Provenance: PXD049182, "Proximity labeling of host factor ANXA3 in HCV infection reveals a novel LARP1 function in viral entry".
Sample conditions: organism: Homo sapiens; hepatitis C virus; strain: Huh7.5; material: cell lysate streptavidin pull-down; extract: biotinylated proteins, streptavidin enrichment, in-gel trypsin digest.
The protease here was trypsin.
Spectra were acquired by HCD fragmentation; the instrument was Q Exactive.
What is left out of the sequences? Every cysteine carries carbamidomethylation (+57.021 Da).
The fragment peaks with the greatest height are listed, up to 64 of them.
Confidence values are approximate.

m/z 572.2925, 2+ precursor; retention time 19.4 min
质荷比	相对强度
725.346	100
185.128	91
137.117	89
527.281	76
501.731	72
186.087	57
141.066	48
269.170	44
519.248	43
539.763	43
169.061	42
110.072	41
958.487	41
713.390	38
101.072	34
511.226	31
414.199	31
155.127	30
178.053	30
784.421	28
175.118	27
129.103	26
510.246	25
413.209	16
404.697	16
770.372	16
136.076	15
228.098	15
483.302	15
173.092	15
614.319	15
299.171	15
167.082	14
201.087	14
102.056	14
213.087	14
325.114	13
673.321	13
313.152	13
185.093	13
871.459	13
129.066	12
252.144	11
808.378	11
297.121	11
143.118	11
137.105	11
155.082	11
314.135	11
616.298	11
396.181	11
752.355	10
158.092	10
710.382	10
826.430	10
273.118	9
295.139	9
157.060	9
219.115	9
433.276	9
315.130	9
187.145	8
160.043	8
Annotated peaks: 155.13 = y1 +K[+8.0142]; 269.17 = y2 +N; 483.30 = y4 +TI; 713.39 = y6 +TE; 784.42 = y7 +A; 871.46 = y8 +S; 958.49 = y9 +S; 186.09 = b2 +AN; 273.12 = b3 +S; 137.12 = y1-H2O; 252.14 = y2-NH3; 169.06 = b2-NH3; 158.09 = a2; 102.06 = imm. E
Top candidate: ANSSATETINK[+8.0142]
Probability correct: 0.99
PTMs: a heavy SILAC label on K11; Theoretical neutral mass: 1142.5659 Da; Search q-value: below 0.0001; Source protein: Desmoplakin (DSP, P15924); Protein positions: 1517-1527; Measured neutral mass: 1142.570 Da; Residues the ladder does not order: A1-N2, T6-E7, T8-I9